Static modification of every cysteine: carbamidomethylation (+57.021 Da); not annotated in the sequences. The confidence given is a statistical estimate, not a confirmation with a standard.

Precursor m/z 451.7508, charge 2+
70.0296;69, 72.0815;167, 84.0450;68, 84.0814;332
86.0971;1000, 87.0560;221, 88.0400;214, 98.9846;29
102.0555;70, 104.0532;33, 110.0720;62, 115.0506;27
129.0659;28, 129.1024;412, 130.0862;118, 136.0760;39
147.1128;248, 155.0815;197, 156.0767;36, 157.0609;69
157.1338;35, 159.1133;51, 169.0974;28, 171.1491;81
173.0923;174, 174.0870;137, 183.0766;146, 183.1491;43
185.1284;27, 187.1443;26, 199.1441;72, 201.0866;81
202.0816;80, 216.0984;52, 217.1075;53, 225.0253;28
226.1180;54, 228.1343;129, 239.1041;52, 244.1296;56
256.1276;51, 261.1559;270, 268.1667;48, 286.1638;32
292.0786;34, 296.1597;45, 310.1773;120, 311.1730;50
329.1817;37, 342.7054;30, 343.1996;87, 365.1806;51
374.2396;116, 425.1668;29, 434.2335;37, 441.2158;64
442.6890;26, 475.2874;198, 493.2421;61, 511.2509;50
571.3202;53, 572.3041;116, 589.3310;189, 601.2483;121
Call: EALNTLNK
Estimated confidence: 0.99
Theoretical neutral mass: 901.4869 Da | Precursor error: +0.2 ppm | Matched intensity: 66% | Observed mass: 901.487 Da
Marked peaks: 84.0450 (immonium E-H2O), 84.0814 (immonium K-NH3), 86.0971 (immonium L/I), 87.0560 (immonium N), 102.0555 (a1), 129.1024 (y1-H2O), 130.0862 (y1-NH3), 147.1128 (y1), 157.1338 (internal AL-CO), 173.0923 (a2), 183.0766 (b2-H2O), 185.1284 (internal AL), 201.0866 (b2), 216.0984 (internal NT), 228.1343 (internal LN), 244.1296 (y2-NH3), 261.1559 (y2), 286.1638 (y5-H2O²⁺), 296.1597 (b3-H2O), 311.1730 (internal LNT-H2O), 329.1817 (internal LNT), 342.7054 (y6-H2O²⁺), 343.1996 (y6-NH3²⁺), 374.2396 (y3), 475.2874 (y4), 511.2509 (b5-H2O), 571.3202 (y5-H2O), 572.3041 (y5-NH3), 589.3310 (y5)

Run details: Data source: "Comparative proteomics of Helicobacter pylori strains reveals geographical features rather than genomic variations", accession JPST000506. Sample details: organism: Helicobacter pylori. Digestion of the proteins employed trypsin.